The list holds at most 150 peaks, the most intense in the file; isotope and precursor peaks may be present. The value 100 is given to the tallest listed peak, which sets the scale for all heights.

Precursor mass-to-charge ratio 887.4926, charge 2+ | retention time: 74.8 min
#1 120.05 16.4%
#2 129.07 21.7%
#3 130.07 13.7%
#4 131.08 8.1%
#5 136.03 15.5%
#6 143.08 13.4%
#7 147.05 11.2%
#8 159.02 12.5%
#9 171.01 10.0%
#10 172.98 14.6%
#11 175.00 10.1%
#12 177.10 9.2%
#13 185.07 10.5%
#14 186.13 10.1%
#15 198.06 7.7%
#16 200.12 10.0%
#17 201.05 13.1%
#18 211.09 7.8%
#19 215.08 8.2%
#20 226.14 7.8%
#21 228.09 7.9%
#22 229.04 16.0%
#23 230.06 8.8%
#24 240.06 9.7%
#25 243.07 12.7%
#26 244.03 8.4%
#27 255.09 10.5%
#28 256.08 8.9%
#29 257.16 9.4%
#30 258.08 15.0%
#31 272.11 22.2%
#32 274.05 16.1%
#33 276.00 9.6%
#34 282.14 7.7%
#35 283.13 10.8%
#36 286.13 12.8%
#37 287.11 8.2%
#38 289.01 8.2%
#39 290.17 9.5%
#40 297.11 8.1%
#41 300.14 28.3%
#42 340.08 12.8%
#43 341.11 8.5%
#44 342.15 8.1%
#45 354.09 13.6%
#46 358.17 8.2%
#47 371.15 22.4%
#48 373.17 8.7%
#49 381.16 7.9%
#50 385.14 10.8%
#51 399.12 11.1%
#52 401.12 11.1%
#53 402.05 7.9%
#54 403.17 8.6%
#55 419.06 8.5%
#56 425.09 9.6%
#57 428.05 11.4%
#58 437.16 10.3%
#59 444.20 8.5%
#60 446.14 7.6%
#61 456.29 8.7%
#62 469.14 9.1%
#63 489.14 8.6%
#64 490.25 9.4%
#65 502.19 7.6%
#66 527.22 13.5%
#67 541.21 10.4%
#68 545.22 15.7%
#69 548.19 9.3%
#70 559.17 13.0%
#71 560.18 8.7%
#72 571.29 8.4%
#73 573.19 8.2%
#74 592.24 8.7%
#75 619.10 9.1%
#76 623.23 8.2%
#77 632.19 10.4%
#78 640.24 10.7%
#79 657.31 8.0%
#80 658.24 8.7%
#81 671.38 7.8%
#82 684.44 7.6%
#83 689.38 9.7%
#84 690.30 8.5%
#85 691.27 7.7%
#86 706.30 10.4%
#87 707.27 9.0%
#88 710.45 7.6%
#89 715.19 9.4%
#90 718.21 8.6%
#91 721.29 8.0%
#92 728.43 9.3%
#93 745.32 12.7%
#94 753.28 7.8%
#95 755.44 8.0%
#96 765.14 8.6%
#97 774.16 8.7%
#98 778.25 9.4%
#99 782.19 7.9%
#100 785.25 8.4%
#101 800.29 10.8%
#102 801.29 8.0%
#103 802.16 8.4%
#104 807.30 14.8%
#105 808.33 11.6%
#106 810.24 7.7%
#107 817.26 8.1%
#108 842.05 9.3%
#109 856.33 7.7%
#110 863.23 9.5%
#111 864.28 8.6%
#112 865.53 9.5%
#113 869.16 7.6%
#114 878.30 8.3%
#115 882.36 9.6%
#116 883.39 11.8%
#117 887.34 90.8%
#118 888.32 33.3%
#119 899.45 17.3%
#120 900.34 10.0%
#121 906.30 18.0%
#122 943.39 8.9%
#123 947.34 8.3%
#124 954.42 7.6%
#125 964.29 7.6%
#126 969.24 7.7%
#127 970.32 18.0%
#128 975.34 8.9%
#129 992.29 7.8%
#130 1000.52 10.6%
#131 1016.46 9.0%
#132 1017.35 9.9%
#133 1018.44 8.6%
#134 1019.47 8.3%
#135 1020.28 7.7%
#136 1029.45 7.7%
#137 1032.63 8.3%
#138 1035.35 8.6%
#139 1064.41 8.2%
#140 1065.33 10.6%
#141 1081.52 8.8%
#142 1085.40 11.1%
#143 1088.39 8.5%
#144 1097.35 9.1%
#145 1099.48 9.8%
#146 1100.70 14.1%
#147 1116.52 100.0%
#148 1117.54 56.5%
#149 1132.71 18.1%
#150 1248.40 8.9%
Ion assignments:
* 147.05 = y1
* 592.24 = y5
* 706.30 = y6
* 807.30 = y7
* 906.30 = y8
* 1116.52 = y10
* 172.98 = b2
* 286.13 = b3
* 401.12 = b4
* 502.19 = b5
* 559.17 = b6
* 658.24 = b7
* 755.44 = b8
* 541.21 = b6-18
* 640.24 = b7-18
* 258.08 = a3
* 373.17 = a4
* 878.30 = parent-18^2+
* 120.05 = Imm-F
* 1117.54 = y10 13C
Match: TAIDTGVPLVTNFQVAK, very high
Molecular formula: C80H132N20O25; Calculated monoisotopic mass: 1772.9672 Da; Error: +1.9 ppm; Cleavages seen: 12 of 16; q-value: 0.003; Taxon: Exaiptasia diaphana; Order not fixed by the main ion series: T1-A2, F13-A16

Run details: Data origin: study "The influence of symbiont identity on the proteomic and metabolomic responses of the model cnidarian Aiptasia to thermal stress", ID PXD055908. In terms of species, the sample is from Exaiptasia diaphana. Conditions of this sample: material: host tissue fraction (symbionts removed). Proteins were subjected to digestion with trypsin. The measurements used Orbitrap Fusion Lumos as the mass spectrometer and HCD for fragmentation. Fragment m/z values are accurate only to about 0.5.